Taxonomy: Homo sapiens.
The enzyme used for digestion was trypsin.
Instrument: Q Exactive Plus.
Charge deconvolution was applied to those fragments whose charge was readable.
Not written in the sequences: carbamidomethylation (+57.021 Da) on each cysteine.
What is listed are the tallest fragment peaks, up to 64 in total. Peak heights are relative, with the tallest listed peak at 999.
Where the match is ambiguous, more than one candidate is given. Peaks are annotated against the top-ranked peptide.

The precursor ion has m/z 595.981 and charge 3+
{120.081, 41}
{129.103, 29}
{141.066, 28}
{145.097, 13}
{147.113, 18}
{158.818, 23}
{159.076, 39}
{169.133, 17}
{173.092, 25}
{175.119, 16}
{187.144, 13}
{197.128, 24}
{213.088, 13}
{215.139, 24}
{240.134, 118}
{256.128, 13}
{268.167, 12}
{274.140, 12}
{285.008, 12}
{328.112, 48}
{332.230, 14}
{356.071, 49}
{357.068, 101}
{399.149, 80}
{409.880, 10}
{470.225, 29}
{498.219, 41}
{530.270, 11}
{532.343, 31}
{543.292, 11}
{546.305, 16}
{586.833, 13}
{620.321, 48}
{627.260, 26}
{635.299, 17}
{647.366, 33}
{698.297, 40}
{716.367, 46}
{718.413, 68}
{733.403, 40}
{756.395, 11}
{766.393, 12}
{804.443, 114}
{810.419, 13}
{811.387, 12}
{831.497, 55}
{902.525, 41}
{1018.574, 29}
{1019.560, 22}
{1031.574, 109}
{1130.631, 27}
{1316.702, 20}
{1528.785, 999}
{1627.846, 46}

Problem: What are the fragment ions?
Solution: 129.10 (y1-H2O), 141.07 (b2-H2O), 147.11 (y1), 159.08 (b2), 169.13 (VP-CO internal), 197.13 (VP internal), 213.09 (PD internal), 240.13 (b3-H2O), 328.11 (PDD internal), 332.23 (y3), 399.15 (PDDA internal), 470.23 (b5), 498.22 (PDDAV internal), 532.34 (y5), 543.29 (y16^3), 627.26 (PDDAVE internal), 647.37 (y6), 716.37 (y14^2), 718.41 (y7), 756.40 (y15-NH3^2), 831.50 (y8), 902.53 (y9), 1031.57 (y10), 1130.63 (y11), 1316.70 (y13), 1528.79 (y15), 1627.85 (y16)

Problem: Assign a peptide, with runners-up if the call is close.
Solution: GTVPDDAVEALADSLGKK, probability 0.99